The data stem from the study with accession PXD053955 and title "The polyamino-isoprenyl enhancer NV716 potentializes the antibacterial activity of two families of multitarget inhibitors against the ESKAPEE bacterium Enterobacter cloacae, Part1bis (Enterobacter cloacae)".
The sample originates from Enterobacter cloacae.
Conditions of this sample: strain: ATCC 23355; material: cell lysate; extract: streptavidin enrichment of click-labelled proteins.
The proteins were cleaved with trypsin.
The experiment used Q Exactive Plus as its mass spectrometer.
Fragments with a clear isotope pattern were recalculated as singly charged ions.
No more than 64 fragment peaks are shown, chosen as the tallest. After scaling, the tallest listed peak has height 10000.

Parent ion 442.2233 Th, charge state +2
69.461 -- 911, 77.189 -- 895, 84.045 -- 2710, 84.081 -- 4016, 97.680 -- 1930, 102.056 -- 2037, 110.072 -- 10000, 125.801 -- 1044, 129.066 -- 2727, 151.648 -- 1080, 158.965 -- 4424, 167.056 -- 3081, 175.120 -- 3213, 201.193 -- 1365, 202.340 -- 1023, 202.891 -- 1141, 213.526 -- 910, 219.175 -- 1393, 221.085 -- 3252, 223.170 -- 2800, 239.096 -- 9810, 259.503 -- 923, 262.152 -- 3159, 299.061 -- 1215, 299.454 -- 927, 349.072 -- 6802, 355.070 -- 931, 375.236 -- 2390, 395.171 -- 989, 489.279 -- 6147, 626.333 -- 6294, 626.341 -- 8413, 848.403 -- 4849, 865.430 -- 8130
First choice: EQHNISR 99%
Elemental formula: C35H58N14O13
Calculated monoisotopic mass: 882.4308 Da
Precursor mass error: +1.4 ppm
Cleavages seen: 5 of 6
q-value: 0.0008
Observed mass: 882.432 Da
Ion assignments:
mz,ion
175.120,y1
262.152,y2
375.236,y3
489.279,y4
626.333,y5
395.171,b3
102.056,a1
84.045,immonium E-H2O
110.072,immonium H